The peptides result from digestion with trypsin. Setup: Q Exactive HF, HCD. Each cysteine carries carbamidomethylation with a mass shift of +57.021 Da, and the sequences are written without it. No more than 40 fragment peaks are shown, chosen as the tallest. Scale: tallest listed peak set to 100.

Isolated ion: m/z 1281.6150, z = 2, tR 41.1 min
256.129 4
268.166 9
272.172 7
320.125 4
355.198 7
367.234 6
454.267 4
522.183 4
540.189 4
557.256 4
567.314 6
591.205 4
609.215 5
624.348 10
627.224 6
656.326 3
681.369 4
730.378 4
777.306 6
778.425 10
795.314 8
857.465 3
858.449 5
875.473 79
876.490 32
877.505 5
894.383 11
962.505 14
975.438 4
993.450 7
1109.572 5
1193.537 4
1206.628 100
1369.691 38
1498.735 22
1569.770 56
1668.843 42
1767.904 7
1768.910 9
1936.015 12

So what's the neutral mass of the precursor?
That works out to 2561.215 Da: (m/z − 1.00728) × 2.

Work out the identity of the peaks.
y_2 +PR = 272.172, y_6 = 624.348, y_7 +G = 681.369, y_8 +P = 778.425, y_9 +P = 875.473, y_10 +S = 962.505, y_11 +F = 1109.572, y_12 +P = 1206.628, y_13 +Y = 1369.691, y_14 +E = 1498.735, y_15 +A = 1569.770, y_16 +V = 1668.843, y_17 +V = 1767.904, y_19 +PA = 1936.015, b_5 = 540.189, b_6 +S = 627.224, b_8 +PA = 795.314, b_9 +V = 894.383, b_10 +V = 993.450, b_12 +AE = 1193.537, y_9-H2O = 857.465, y_9-NH3 = 858.449, b_3-H2O = 320.125, b_5-H2O = 522.183, b_6-H2O = 609.215, b_8-H2O = 777.306, b_10-H2O = 975.438, SPA internal = 256.129, PAV internal = 268.166, SPAV internal = 355.198, PAVV internal = 367.234, PAVVAE internal = 567.314, y_17 iso1 = 1768.910

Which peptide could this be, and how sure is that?
SSYSDSPAVVAEYPFSPPGPPGTPR
P(correct): 0.99

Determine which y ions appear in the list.
y2, y6, y7, y8, y9, y10, y11, y12, y13, y14, y15, y16, y17 and y19.

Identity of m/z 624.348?
The ion at m/z 624.348 is y_6, corresponding to the last 6 residues (PPGTPR), charge 1+.

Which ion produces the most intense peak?
The ion y_12 accounts for m/z 1206.628: the last 12 residues (PFSPPGPPGTPR), charge 1+.